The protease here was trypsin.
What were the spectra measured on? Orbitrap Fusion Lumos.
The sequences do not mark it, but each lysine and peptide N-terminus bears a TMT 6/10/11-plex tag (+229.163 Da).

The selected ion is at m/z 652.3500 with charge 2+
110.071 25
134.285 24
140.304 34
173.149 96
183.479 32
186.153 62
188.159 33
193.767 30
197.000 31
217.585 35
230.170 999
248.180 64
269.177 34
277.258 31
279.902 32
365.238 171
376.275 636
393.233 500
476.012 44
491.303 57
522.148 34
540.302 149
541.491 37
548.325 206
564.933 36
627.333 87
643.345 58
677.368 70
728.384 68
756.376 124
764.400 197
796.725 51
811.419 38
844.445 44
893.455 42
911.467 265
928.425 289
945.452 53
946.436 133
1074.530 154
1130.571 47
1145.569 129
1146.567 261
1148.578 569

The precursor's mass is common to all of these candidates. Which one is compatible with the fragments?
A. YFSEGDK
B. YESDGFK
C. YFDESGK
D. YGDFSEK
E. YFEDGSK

Choose A, YFSEGDK. Count of matched b and y ions: 11 for A, 4 for B, 6 for C, 4 for D and 6 for E.

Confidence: secure, 99%
Peak annotations:
230.17	cleaved tag
365.24	a1
376.28	y1
393.23	b1
491.30	y2
540.30	b2
548.33	y3
627.33	b3
643.35	parent-H2O++
677.37	y4
728.38	a4
756.38	b4
764.40	y5
893.46	y6-H2O
911.47	y6
928.43	b6